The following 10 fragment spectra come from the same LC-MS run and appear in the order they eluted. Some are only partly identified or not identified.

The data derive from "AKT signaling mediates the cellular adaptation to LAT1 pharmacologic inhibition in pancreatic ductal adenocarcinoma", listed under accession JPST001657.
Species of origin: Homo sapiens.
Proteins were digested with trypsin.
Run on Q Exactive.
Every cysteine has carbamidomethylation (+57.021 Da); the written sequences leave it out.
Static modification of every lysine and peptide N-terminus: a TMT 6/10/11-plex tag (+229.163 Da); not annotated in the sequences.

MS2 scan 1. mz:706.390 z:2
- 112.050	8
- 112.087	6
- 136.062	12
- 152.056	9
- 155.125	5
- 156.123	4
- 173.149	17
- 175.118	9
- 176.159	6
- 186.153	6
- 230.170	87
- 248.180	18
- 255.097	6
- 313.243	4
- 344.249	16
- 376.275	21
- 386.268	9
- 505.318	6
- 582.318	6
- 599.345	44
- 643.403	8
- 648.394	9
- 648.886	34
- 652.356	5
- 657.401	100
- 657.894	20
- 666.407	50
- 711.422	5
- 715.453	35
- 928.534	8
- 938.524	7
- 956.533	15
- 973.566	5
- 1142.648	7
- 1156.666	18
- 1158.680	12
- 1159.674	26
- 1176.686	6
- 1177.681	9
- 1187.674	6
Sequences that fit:
#1 RSGS(ph)PLEK (0.95)
#2 RS(ph)GSPLEK (0.05)
Peaks accounted for (first sequence): 376.275 -> y1, 505.318 -> y2, 715.453 -> y4, 386.268 -> b1, 928.534 -> y7-H3PO4, 599.345 -> b4-H3PO4, 938.524 -> b7-H3PO4, 657.401 -> parent-H3PO4^2, 112.087 -> imm(R-NH3), 230.170 -> cleaved tag

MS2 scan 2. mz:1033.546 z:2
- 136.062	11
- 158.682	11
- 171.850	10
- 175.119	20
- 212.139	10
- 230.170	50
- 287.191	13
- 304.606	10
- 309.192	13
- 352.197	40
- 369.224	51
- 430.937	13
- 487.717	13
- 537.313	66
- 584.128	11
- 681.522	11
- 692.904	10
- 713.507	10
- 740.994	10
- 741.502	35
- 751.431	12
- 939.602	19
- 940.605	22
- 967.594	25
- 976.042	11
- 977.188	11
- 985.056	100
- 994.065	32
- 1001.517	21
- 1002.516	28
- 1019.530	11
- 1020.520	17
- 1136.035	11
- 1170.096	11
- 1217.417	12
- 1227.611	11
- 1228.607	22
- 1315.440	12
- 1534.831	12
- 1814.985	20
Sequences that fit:
#1 GPKPEPPGSGS(ph)PAPPR (0.80)
#2 GPKPEPPGS(ph)GSPAPPR (0.10)
Peaks accounted for (first sequence): 175.119 -> y1, 369.224 -> y3, 537.313 -> y5, 287.191 -> b1, 741.502 -> b3, 967.594 -> b5, 352.197 -> y3-NH3, 1001.517 -> y11-H3PO4, 1227.611 -> y13-H3PO4, 713.507 -> a3, 939.602 -> a5, 230.170 -> cleaved tag, 940.605 -> a5 M+1

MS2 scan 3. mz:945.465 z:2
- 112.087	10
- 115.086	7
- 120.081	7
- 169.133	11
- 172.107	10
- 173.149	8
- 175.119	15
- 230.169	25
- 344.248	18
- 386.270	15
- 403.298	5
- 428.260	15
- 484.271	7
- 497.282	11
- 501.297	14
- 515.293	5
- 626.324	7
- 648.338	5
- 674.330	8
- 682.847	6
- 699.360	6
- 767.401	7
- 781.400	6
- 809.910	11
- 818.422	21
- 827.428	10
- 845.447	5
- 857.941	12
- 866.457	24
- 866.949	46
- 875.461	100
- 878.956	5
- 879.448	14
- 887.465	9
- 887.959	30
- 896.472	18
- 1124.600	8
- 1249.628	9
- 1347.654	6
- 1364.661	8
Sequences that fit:
#1 RDNTFFRES(ph)PVGR (0.98)
Peaks accounted for: 175.119 -> y1, 428.260 -> y4, 386.270 -> b1, 501.297 -> b2, 648.338 -> b8^2, 497.282 -> y5-H3PO4, 626.324 -> y6-H3PO4, 484.271 -> b2-NH3, 699.360 -> b4-NH3, 845.447 -> b5-H2O, 682.847 -> b9-H3PO4^2, 896.472 -> parent-H3PO4^2, 112.087 -> imm(R-NH3), 120.081 -> imm(F), 230.169 -> cleaved tag

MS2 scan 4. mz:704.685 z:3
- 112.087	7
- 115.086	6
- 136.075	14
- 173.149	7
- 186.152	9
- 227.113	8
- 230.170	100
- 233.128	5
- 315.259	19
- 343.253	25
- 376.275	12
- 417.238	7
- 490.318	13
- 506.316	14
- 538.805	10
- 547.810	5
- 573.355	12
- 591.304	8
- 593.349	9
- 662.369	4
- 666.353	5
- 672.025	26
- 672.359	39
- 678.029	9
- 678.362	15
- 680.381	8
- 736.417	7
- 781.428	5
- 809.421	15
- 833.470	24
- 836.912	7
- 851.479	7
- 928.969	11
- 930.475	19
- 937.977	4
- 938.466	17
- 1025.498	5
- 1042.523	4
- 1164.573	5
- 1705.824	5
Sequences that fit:
#1 LYSSEESRPYT(ph)NK (0.99)
Peaks accounted for: 376.275 -> y1, 490.318 -> y2, 343.253 -> b1, 506.316 -> b2, 593.349 -> b3, 680.381 -> b4, 809.421 -> b5, 938.466 -> b6, 1025.498 -> b7, 591.304 -> b8^2, 573.355 -> y3-H3PO4, 736.417 -> y4-H3PO4, 833.470 -> y5-H3PO4, 417.238 -> y5-H3PO4^2, 538.805 -> y7-H3PO4^2, 662.369 -> b4-H2O, 1164.573 -> b8-NH3, 315.259 -> a1, 781.428 -> a5, 672.025 -> parent-H3PO4^3, 112.087 -> imm(R-NH3), 136.075 -> imm(Y), 230.170 -> cleaved tag, 672.359 -> parent-H3PO4^3 M+1

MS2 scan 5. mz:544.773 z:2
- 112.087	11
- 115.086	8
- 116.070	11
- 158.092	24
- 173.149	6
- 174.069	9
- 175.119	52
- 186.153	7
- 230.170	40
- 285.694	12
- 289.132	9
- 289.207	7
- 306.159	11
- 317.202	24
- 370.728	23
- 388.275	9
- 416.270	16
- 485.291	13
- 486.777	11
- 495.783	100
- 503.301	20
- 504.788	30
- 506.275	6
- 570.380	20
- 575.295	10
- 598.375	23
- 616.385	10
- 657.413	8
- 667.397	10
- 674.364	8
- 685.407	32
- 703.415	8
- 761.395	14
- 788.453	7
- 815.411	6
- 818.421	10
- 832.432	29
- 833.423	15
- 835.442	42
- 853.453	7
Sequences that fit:
#1 SVSLS(ph)MR (0.60)
#2 SVS(ph)LSMR (0.40)
Peaks accounted for (first sequence): 175.119 -> y1, 306.159 -> y2, 317.202 -> b1, 416.270 -> b2, 503.301 -> b3, 616.385 -> b4, 158.092 -> y1-NH3, 289.132 -> y2-NH3, 575.295 -> y5-H3PO4, 674.364 -> y6-H3PO4, 485.291 -> b3-H2O, 598.375 -> b4-H2O, 685.407 -> b5-H3PO4, 289.207 -> a1, 388.275 -> a2, 495.783 -> parent-H3PO4^2, 112.087 -> imm(R-NH3), 230.170 -> cleaved tag

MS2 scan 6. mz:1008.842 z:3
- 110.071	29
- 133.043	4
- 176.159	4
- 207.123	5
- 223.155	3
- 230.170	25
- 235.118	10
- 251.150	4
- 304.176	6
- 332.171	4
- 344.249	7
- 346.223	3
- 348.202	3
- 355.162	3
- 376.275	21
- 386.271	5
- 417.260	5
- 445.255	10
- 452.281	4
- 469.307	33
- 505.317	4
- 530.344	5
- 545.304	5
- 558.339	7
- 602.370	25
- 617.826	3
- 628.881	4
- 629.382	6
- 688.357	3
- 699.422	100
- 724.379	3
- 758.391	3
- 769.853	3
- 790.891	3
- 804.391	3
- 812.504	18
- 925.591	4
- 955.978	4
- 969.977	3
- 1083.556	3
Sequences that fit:
#1 RT(ph)PTM(ox)PQEEAAACPPHILPPEK (0.80)
#2 RTPT(ph)M(ox)PQEEAAACPPHILPPEK (0.05)
Peaks accounted for (first sequence): 376.275 -> y1, 505.317 -> y2, 602.370 -> y3, 699.422 -> y4, 812.504 -> y5, 925.591 -> y6, 628.881 -> y9^2, 386.271 -> b1, 469.307 -> b2-H3PO4, 207.123 -> int PH-CO, 223.155 -> int HI-CO, 235.118 -> int PH, 251.150 -> int HI, 332.171 -> int PPH, 348.202 -> int PHI, 355.162 -> int PQE, 445.255 -> int PPHI, 558.339 -> int PPHIL, 110.071 -> imm(H), 133.043 -> imm(C(cam)), 230.170 -> cleaved tag, 629.382 -> y9^2 M+1

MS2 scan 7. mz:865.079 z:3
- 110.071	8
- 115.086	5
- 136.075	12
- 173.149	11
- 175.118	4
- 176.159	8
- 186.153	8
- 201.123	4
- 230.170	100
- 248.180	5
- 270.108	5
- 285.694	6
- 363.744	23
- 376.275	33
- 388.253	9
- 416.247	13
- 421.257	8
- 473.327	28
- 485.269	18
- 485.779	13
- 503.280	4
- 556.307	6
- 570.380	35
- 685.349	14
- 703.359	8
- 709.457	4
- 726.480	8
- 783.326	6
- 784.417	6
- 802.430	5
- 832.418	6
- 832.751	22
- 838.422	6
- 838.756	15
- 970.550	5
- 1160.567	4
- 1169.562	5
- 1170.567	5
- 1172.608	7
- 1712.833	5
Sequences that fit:
#1 WS(ph)AEVTSSTYSDEDRPPK (0.55)
#2 WSAEVTS(ph)STYSDEDRPPK (0.15)
#3 WSAEVT(ph)SSTYSDEDRPPK (0.10)
#4 WSAEVTSS(ph)TYSDEDRPPK (0.10)
Peaks accounted for (first sequence): 376.275 -> y1, 473.327 -> y2, 570.380 -> y3, 285.694 -> y3^2, 726.480 -> y4, 363.744 -> y4^2, 421.257 -> y5^2, 970.550 -> y6, 485.779 -> y6^2, 1172.608 -> y8, 416.247 -> b1, 783.326 -> b4, 709.457 -> y4-NH3, 485.269 -> b2-H3PO4, 556.307 -> b3-H3PO4, 685.349 -> b4-H3PO4, 784.417 -> b5-H3PO4, 1160.567 -> b9-H3PO4, 388.253 -> a1, 832.418 -> parent-H3PO4^3, 201.123 -> int VT, 136.075 -> imm(Y), 230.170 -> cleaved tag

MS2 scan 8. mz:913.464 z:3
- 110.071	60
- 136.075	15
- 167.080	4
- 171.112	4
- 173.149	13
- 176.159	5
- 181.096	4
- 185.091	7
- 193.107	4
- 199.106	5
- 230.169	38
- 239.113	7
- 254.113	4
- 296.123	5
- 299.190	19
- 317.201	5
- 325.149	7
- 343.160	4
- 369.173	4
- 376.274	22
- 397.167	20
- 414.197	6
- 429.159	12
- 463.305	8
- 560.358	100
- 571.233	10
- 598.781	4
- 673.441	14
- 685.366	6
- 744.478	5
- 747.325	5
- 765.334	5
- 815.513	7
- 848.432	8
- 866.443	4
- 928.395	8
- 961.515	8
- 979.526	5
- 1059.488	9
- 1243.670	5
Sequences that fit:
#1 S(ph)PSTTYLHTPTPSEDAAIPSK (0.90)
Peaks accounted for: 376.274 -> y1, 463.305 -> y2, 560.358 -> y3, 673.441 -> y4, 744.478 -> y5, 815.513 -> y6, 1243.670 -> y10, 397.167 -> b1, 1059.488 -> b7, 598.781 -> b8^2, 685.366 -> b5-H3PO4, 765.334 -> b5-H2O, 848.432 -> b6-H3PO4, 928.395 -> b6-H2O, 961.515 -> b7-H3PO4, 369.173 -> a1, 167.080 -> int PS-H2O, 171.112 -> int TP-CO, 181.096 -> int TP-H2O, 185.091 -> int PS, 199.106 -> int TP, 239.113 -> int HT, 429.159 -> int PSED, 571.233 -> int PSEDAA, 110.071 -> imm(H), 136.075 -> imm(Y), 230.169 -> cleaved tag

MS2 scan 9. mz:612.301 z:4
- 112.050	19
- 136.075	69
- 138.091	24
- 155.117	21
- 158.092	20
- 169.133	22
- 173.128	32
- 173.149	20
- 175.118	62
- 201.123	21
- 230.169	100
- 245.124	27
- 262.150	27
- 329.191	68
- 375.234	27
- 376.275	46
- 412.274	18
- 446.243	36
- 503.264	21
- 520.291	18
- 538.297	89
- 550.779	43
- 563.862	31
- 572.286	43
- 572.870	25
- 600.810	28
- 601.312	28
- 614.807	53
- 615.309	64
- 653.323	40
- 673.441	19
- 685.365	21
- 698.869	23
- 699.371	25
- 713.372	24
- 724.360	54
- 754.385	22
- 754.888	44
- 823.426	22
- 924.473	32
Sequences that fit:
#1 TDGS(ph)ISGDRQPVTVADYISR (0.85)
#2 TDGSIS(ph)GDRQPVTVADYISR (0.10)
Peaks accounted for (first sequence): 175.118 -> y1, 262.150 -> y2, 375.234 -> y3, 538.297 -> y4, 653.323 -> y5, 724.360 -> y6, 823.426 -> y7, 924.473 -> y8, 446.243 -> b2, 503.264 -> b3, 158.092 -> y1-NH3, 245.124 -> y2-NH3, 520.291 -> y4-H2O, 572.286 -> b4-H3PO4, 685.365 -> b5-H3PO4, 550.779 -> b9-H3PO4^2, 614.807 -> b10-H3PO4^2, 173.128 -> int IS-CO, 201.123 -> int IS, 136.075 -> imm(Y), 230.169 -> cleaved tag, 615.309 -> b10-H3PO4^2 M+1

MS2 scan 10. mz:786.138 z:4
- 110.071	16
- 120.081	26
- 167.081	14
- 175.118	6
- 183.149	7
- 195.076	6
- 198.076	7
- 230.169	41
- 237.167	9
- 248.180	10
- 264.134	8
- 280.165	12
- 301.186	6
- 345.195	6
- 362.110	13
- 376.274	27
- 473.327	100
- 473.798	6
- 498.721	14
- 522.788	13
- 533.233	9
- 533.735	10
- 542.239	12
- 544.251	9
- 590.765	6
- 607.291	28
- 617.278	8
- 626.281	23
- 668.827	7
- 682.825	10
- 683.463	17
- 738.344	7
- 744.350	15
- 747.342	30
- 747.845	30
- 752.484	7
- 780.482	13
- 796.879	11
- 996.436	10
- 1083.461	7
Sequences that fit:
#1 DFDHHDSPALEVFTEQPPS(ph)PLPK (0.99)
Peaks accounted for: 376.274 -> y1, 473.327 -> y2, 237.167 -> y2^2, 683.463 -> y4, 522.788 -> y7^2, 345.195 -> b1, 607.291 -> b3, 744.350 -> b4, 996.436 -> b6, 498.721 -> b6^2, 1083.461 -> b7, 542.239 -> b7^2, 590.765 -> b8^2, 626.281 -> b9^2, 682.825 -> b10^2, 747.342 -> b11^2, 796.879 -> b12^2, 752.484 -> y5-H3PO4, 473.798 -> y7-H3PO4^2, 533.233 -> b7-H2O^2, 617.278 -> b9-H2O^2, 738.344 -> b11-H2O^2, 362.110 -> int PPS(ph), 110.071 -> imm(H), 120.081 -> imm(F), 230.169 -> cleaved tag, 533.735 -> b7-H2O^2 M+1, 747.845 -> b11^2 M+1